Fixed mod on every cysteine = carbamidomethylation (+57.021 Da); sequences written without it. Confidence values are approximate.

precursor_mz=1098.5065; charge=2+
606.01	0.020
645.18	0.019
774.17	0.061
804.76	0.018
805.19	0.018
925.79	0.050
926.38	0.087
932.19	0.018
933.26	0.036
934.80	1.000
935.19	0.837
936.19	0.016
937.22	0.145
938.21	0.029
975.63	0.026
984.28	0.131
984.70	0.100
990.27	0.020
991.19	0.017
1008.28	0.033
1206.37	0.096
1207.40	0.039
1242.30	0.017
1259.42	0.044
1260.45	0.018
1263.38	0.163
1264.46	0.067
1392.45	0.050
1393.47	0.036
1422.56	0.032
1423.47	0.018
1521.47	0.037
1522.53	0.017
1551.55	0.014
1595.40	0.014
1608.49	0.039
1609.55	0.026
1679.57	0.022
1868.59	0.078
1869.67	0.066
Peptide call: DIVPYSEEGPTAYEQNEVR
Confidence: near certain
Mods: none; Formula: C95H142N24O36; Share of listed intensity explained: 66%; Neutral mass: 2194.998 Da; Stretches of unproven order: D1-I2, P4-Y5, P10-T11, N16-R19
Peak assignments: y16(2+) (934.80), y11 (1263.38), y7 (937.22), y17(2+) (984.28), y10 (1206.37), y16 (1868.59), y11 iso1 (1264.46), y16 iso1 (1869.67), y6 (774.17), y16-H2O(2+) (925.79), y12 (1392.45), b12 (1259.42), y10 iso1 (1207.40), y14 (1608.49), y13 (1521.47), y12 iso1 (1393.47), b8 (933.26), y8 (1008.28), b13 (1422.56), y7 iso1 (938.21), y14 iso1 (1609.55), b15 (1679.57), y5 (645.18), b12 iso1 (1260.45), b13 iso1 (1423.47), y13 iso1 (1522.53), b14 (1551.55)

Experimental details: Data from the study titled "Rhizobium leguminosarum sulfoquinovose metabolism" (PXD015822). This sample is of Rhizobium cf. leguminosarum origin. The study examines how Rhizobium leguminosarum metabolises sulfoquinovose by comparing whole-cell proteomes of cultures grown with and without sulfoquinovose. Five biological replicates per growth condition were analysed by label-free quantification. Conditions of this sample: material: whole cell lysate; treatment: sulfoquinovose. Protease used: trypsin. Which instrument and fragmentation? LTQ Orbitrap Elite and CID. Low-resolution MS/MS; allow 0.5 m/z on fragment masses.